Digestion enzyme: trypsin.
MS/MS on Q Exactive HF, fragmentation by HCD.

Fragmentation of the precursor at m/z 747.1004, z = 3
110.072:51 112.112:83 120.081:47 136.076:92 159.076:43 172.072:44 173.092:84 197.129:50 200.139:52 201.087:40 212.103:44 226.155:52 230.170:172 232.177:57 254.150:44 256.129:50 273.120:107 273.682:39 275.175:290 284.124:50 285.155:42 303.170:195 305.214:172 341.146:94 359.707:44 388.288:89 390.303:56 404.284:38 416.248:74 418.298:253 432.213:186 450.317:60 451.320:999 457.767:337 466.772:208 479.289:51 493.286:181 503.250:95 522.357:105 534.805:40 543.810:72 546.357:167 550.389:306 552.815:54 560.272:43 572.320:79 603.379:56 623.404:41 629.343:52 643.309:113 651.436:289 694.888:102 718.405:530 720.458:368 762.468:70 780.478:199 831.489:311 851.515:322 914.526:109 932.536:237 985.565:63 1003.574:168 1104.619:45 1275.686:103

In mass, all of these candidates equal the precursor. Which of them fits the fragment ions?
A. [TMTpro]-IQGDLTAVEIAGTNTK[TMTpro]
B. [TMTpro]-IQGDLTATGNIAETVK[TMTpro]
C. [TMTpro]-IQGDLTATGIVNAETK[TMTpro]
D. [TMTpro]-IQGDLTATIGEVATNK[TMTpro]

Answer: B, [TMTpro]-IQGDLTATGNIAETVK[TMTpro].

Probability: 99%
Annotation: 451.320 [y1]; 550.389 [y2]; 651.436 [y3]; 780.478 [y4]; 851.515 [y5]; 418.298 [b1]; 546.357 [b2]; 603.379 [b3]; 718.405 [b4]; 831.489 [b5]; 932.536 [b6]; 1003.574 [b7]; 1104.619 [b8]; 1275.686 [b10]; 762.468 [y4-18]; 914.526 [b6-18]; 985.565 [b7-18]; 390.303 [a1]; 159.076 [int TG]; 172.072 [int GN]; 173.092 [int TA]; 201.087 [int AE]; 273.120 [int TGN]; 285.155 [int GNI]; 305.214 [cleaved tag]